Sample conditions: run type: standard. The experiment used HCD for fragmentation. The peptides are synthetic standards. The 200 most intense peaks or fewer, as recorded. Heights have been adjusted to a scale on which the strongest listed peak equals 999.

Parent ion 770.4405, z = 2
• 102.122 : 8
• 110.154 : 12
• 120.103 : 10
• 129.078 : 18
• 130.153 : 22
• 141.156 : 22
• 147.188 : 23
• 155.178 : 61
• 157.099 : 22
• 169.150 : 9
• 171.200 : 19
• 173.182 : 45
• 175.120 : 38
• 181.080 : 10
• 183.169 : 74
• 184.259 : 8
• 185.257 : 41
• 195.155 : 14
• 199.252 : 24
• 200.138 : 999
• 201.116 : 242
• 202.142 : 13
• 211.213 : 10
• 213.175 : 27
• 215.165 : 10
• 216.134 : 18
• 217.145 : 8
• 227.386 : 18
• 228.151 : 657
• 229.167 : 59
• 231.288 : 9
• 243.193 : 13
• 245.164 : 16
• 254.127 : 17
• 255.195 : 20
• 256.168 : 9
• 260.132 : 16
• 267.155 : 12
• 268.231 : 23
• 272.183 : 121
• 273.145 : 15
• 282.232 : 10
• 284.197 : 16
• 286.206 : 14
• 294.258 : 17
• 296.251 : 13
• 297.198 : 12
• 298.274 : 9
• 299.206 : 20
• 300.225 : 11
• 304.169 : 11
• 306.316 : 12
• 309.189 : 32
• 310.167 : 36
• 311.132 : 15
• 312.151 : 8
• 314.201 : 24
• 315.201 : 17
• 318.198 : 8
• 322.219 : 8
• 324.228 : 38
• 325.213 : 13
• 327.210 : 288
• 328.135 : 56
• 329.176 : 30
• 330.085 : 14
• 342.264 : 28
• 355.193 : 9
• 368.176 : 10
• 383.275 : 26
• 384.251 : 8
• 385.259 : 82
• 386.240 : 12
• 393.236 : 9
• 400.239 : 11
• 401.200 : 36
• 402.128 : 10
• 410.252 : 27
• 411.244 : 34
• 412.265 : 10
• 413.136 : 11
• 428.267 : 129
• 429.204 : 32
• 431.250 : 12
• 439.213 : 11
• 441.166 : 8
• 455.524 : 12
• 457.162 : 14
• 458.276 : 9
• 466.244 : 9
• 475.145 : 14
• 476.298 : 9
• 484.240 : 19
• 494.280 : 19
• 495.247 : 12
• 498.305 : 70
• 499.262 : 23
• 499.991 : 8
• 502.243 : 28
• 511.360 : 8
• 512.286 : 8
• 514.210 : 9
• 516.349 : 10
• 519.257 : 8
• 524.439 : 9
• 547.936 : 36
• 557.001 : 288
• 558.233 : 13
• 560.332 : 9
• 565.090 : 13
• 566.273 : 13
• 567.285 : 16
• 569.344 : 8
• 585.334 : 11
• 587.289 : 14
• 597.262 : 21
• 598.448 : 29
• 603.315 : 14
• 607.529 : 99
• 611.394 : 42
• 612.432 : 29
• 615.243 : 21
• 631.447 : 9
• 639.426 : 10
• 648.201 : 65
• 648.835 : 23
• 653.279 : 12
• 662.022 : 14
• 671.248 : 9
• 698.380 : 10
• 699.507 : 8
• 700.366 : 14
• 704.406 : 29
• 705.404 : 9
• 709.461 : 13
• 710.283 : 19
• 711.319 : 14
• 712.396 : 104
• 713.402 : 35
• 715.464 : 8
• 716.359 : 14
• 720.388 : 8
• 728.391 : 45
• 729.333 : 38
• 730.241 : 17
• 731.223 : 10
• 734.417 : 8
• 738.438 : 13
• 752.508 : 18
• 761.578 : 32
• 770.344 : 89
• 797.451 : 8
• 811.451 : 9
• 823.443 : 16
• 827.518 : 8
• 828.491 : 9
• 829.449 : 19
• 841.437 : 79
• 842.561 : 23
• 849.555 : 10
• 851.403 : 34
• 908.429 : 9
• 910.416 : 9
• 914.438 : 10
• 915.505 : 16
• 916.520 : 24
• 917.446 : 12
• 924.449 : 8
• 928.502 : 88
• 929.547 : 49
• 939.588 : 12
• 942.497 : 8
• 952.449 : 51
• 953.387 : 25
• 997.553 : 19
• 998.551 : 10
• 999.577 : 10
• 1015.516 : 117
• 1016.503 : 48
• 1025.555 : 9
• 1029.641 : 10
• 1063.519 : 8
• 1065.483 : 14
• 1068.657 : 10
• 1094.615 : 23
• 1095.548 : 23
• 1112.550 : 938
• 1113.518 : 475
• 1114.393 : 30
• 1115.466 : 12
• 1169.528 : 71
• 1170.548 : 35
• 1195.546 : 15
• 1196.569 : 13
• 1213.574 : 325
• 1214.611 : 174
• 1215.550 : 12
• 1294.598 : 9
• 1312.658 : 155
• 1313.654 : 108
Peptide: NIVTPSSETILLPR, low, 60% or another sequence or form, low, 40%
Measured neutral mass: 1538.866 Da
Assignments: 175.120 = y1, 200.138 = a2, 299.206 = a3, 309.189 = b3-H2O, 385.259 = y3, 704.406 = y13-H2O++, 997.553 = y9-H2O, 998.551 = y9-H2O isotope, 1094.615 = y10-H2O